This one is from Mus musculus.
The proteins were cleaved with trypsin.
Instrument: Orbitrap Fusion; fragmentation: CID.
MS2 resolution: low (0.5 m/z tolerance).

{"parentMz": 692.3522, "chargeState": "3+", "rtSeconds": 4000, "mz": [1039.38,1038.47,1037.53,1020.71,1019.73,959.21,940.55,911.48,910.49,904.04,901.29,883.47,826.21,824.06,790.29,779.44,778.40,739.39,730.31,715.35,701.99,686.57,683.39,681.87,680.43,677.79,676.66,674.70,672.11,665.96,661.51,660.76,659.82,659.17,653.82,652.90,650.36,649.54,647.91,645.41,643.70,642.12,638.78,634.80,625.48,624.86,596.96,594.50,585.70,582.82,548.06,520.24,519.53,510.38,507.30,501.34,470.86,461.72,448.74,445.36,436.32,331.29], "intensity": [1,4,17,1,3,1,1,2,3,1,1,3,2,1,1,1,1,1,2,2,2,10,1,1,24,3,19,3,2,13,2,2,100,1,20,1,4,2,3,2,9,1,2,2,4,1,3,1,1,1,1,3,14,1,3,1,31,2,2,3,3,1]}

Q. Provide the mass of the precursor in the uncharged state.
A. It comes to 2074.035 Da, via (m/z − 1.00728) × 3.

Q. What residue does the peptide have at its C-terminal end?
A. Lysine [K].

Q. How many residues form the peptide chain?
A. The peptide is 15 residues long.

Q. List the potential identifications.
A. (tmt)-TSTPVRS(ph)PGGSTMMK(tmt) (0.95)

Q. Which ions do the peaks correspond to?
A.
436.32  b6^2
470.86  y7^2 or b7-98^2
507.30  y2
596.96  b9^2
625.48  b10^2
659.82  precursor-98^3
686.57  precursor-18^3
883.47  y6
1037.53  y8